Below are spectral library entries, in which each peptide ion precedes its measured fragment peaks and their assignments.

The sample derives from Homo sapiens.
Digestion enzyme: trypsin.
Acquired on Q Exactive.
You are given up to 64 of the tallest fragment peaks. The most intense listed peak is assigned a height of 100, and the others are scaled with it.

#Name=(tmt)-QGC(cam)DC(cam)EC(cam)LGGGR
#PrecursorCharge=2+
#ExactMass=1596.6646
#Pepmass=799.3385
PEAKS
112.086:20 imm. R-NH3,
123.649:10,
133.043:30 imm. C(cam),
136.061:21,
152.875:11,
158.092:36 y1-NH3+,
175.118:47 y1+,
176.159:16,
188.159:25,
199.071:17,
208.237:10,
221.250:12,
229.167:12,
229.660:13,
230.170:100 intact tag,
248.180:13,
275.896:13,
287.177:10,
330.233:22 a1+,
346.183:17 y4+,
358.228:19 b1+,
459.268:13 y5+,
547.287:12 a3+,
575.284:13 b3+,
610.167:12,
619.298:34 y6+,
690.306:39 b4+,
797.383:13,
908.364:68 y8+,
979.383:26 b6+,
1014.464:14,
1048.400:18,
1139.410:15 b7+,
1240.451:29 y11+,
1265.569:12,
1439.539:33
//
Estimated probability: 99%

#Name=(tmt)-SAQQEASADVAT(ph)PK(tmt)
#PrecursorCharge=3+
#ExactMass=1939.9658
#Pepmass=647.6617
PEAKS
110.071:9,
112.050:7,
136.062:7,
136.075:4,
141.066:6 int AS-H2O,
152.056:10,
155.081:7,
159.076:14 int AS,
167.081:5,
173.149:6,
175.119:11,
181.097:9,
187.108:10,
195.076:4,
209.092:7,
230.170:60 intact tag,
237.167:13 y2++,
240.097:8 int QE-H2O,
241.082:9,
244.165:5,
244.655:4,
248.180:6,
258.108:10 int QE,
258.652:16,
267.165:16,
274.103:13 int SAD,
278.686:4 y3-H3PO4++,
279.681:9,
292.683:8,
314.204:12 y4-H3PO4++,
315.674:5,
317.202:11 b1+,
322.681:11,
345.140:5 int ASAD,
352.113:5,
360.243:8 a2+,
376.275:43 y1+,
386.260:5,
387.202:17,
388.239:39 b2+,
405.265:11,
473.328:100 y2+,
479.261:5,
488.302:8 a3+,
516.297:67 b3+,
533.323:7,
556.365:23 y3-H3PO4+,
584.360:12,
596.312:4,
598.804:9,
599.341:5,
616.361:10 a4+,
627.402:27 y4-H3PO4+,
644.355:41 b4+,
726.389:4,
726.467:6 y5-H3PO4+,
745.403:10 a5+,
756.371:4 b5-NH3+,
773.397:34 b5+,
841.499:5 y6-H3PO4+,
844.435:16 b6+,
913.454:6 b7-H2O+,
931.467:7 b7+,
1117.529:22 b9+
//
Estimated probability: 99%